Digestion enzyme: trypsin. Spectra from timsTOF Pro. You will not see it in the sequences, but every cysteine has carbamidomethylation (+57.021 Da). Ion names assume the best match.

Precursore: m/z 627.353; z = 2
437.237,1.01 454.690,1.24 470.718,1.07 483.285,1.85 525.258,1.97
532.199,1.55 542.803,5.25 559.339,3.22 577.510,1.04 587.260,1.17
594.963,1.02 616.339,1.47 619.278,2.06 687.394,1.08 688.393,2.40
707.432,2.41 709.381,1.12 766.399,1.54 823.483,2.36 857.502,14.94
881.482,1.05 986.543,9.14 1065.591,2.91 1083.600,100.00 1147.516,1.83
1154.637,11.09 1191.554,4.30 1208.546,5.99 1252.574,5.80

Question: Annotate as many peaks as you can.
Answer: 525.258 int. PEGLQ | 559.339 y5 | 687.394 y6 | 766.399 b8 | 857.502 y8 | 986.543 y9 | 1065.591 y10-H2O | 1083.600 y10 | 1154.637 y11

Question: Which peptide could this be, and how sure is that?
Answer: {"VAPEGLQALIDK": "99%"}

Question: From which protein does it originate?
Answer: Phosphoacetylglucosamine mutase (PDIGIT_LOCUS13418, A0A9W4UTV1), residues 500 to 511.

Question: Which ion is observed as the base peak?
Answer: It is y10 at m/z 1083.600: the last 10 residues (PEGLQALIDK), charge 1+.